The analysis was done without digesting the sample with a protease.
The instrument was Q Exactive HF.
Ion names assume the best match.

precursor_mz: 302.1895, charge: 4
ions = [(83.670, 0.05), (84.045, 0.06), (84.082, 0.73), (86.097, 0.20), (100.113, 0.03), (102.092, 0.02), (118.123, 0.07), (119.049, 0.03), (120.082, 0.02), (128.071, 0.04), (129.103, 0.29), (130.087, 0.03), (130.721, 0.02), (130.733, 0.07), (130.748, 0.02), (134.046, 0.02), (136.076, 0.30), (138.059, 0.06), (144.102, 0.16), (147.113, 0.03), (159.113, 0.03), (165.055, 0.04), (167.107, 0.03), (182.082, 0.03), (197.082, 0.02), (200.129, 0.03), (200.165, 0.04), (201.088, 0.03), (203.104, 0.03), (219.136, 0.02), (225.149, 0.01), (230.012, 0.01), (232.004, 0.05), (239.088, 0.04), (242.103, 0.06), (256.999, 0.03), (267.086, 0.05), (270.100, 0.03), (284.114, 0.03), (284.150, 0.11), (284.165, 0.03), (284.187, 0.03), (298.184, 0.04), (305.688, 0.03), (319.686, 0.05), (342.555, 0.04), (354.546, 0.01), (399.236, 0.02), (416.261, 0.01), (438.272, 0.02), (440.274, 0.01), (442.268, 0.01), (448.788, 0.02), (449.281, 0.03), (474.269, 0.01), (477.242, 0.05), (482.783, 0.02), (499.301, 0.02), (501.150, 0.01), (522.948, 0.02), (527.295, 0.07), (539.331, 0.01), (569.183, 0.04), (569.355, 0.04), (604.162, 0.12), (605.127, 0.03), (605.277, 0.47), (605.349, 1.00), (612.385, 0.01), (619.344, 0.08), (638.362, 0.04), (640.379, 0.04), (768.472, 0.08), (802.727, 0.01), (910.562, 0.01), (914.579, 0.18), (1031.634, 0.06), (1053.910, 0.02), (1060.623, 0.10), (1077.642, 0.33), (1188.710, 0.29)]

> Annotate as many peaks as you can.
y1 182.082, y3 438.272, y7²⁺ 482.783, y8 1077.642, y8²⁺ 539.331, b5³⁺ 219.136, b6 768.472, b7²⁺ 448.788, y7-NH3²⁺ 474.269, y8-NH3 1060.623, b5-NH3 638.362, b5-NH3²⁺ 319.686, b7-NH3²⁺ 440.274, immonium E-H2O 84.045, immonium K-NH3 84.082, immonium L/I 86.097, immonium Y 136.076

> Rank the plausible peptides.
KIREQIKKY
Match confidence: 99%

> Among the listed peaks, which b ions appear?
b5, b6 and b7.

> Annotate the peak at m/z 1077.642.
m/z 1077.642 represents y8, namely the last 8 residues (IREQIKKY), charge 1+.